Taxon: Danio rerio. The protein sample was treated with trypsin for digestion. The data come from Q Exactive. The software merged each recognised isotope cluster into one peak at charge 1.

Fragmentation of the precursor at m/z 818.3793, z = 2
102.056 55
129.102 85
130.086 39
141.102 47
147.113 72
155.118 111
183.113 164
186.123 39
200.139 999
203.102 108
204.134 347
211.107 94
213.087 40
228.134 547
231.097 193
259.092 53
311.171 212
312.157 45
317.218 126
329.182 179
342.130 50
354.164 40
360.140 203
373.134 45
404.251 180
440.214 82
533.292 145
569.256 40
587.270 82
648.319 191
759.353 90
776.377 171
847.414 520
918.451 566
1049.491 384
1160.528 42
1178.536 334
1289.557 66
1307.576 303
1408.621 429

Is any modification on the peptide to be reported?
No reportable modification.

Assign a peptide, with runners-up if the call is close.
NLTEEMAAQDESIGK (firm)

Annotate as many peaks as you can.
102.056: E immonium | 129.102: y1-H2O | 130.086: y1-NH3 | 147.113: y1 | 186.123: y2-H2O | 200.139: a2 | 203.102: internal TE-CO | 204.134: y2 | 211.107: b2-NH3 | 213.087: internal TE-H2O | 228.134: b2 | 231.097: internal TE | 259.092: internal EE | 311.171: b3-H2O | 312.157: b3-NH3 | 317.218: y3 | 329.182: b3 | 342.130: internal TEE-H2O | 360.140: internal TEE | 373.134: internal QDE | 404.251: y4 | 440.214: b4-H2O | 533.292: y5 | 569.256: b5-H2O | 587.270: b5 | 648.319: y6 | 759.353: y7-NH3 | 776.377: y7 | 847.414: y8 | 918.451: y9 | 1049.491: y10 | 1160.528: y11-H2O | 1178.536: y11 | 1289.557: y12-H2O | 1307.576: y12 | 1408.621: y13

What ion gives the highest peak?
At m/z 200.139: a2, corresponding to the first 2 residues (NL), charge 1+, minus CO.

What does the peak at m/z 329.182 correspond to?
Assignment for m/z 329.182: b3, i.e. the first 3 residues (NLT), charge 1+.